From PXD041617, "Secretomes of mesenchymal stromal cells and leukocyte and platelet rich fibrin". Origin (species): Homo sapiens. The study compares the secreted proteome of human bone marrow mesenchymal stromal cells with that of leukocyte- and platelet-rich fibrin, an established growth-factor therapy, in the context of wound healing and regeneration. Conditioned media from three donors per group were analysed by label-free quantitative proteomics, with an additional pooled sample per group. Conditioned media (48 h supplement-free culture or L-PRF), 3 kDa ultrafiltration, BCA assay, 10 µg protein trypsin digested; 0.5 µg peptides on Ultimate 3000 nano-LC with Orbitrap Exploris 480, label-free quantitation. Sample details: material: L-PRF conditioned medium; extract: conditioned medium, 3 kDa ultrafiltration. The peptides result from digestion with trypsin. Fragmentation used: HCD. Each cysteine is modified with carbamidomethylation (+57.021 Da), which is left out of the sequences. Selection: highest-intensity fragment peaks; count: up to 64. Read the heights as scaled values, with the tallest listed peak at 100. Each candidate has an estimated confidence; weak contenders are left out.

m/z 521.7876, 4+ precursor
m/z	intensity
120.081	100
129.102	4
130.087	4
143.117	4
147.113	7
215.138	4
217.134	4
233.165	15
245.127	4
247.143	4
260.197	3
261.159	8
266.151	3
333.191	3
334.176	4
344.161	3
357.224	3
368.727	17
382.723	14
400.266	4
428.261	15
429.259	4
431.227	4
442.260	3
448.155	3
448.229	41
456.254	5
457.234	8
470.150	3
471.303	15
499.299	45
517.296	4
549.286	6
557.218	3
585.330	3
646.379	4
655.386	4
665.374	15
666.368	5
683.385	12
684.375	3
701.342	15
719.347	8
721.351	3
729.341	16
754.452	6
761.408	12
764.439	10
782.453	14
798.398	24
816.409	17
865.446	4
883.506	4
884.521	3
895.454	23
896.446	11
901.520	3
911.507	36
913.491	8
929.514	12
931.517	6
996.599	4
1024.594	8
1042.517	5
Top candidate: no reliable match
Observed mass: 2083.121 Da